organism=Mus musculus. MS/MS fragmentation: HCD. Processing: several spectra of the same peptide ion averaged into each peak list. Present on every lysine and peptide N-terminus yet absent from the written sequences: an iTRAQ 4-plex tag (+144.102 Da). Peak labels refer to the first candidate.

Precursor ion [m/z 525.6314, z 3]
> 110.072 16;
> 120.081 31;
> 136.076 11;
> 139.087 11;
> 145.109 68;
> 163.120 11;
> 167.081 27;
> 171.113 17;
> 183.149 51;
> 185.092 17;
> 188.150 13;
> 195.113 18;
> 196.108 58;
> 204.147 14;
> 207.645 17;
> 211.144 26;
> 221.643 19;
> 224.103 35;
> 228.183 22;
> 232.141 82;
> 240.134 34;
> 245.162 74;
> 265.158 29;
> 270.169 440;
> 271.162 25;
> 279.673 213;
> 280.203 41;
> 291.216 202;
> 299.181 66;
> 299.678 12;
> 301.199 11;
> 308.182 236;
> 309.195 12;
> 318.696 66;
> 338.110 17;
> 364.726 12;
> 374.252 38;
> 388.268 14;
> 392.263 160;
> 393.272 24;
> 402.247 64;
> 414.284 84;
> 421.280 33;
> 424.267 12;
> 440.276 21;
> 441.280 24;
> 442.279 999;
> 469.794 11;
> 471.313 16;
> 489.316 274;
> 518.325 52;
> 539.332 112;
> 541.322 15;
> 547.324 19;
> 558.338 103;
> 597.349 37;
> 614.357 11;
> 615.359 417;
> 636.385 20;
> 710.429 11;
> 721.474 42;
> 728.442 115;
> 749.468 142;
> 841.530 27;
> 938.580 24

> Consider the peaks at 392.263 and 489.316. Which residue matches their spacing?
The gap equals 97.053 and corresponds to proline (P), which has a residue mass of 97.053.

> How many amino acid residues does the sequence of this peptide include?
It has 12 residues.

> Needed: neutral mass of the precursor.
By the relation M = (m/z − 1.00728) × 3, M is 1573.872 Da.

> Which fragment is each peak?
y1 +K 291.216
y2 +T 392.263
y3 +P 489.316
y3++ 245.162
b1 +S 232.141
b3 +PL 442.279
b4 +P 539.332
b5 +P 636.385
b6 +I 749.468
y2-H2O 374.252
y3-H2O 471.313
y4-H3PO4 558.338
y4-H3PO4++ 279.673
y5-H3PO4 615.359
y5-H3PO4++ 308.182
y6-H3PO4 728.442
y6-H3PO4++ 364.726
y7-H3PO4 841.530
y8-H3PO4 938.580
y8-H3PO4++ 469.794
y9-H3PO4++ 518.325
b3-H2O 424.267
a1 204.147
a2 301.199
a3 414.284
a6 721.474
int LG 171.113
int PL-CO 183.149
int PP 195.113
int PL 211.144
int LGS(ph) 338.110
int LPPI 421.280
intact tag 145.109
y2 isotope 393.272

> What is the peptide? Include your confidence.
SPLPPILGS(ph)PTK
Confidence: confident, 99%

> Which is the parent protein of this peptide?
Serine/threonine-protein kinase ULK1 (Ulk1, O70405), residues 614 to 625.